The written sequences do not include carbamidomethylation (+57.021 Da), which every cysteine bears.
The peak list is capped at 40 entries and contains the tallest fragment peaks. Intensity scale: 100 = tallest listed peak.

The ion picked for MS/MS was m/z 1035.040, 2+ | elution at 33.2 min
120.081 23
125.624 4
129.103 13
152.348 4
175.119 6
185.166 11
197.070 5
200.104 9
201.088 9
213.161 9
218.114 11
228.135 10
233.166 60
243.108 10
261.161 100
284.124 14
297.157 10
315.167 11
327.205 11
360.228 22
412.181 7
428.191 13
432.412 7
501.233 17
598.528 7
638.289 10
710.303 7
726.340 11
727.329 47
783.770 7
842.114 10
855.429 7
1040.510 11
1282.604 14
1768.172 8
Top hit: FIVLNSLNQNAKPEGPEQA
P(correct): 90%
Runners-up: n/a
PTMs: none | Elemental formula: C91H145N25O30 | Intensity explained: 82% | Cleavages seen: 8 of 18 | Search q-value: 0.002 | Species: Homo sapiens | Peptide ends: one end was not made by the enzyme
Explained peaks:
120.081,imm F
185.166,internal IV-CO
200.104,y2-H2O
201.088,y2-NH3
213.161,internal IV
218.114,y2
228.135,internal LN
233.166,a2
243.108,internal NQ
261.161,b2
284.124,internal PEG
297.157,internal LNS-H2O
315.167,internal LNS
327.205,internal VLN
360.228,b3
412.181,internal GPEQ
428.191,internal NQNA
501.233,y5
710.303,y7-NH3
727.329,y7
855.429,y8
1040.510,y10
1282.604,y12

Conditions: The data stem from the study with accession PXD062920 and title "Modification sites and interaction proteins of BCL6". Species sampled: Homo sapiens. The sample: material: BCL6 immunocomplex gel band; extract: BCL6 immunoprecipitation, in-gel trypsin digest; treatment: bait: BCL6. The proteins had been digested by trypsin. Fragmentation was carried out by HCD, with Orbitrap Fusion Lumos as the instrument.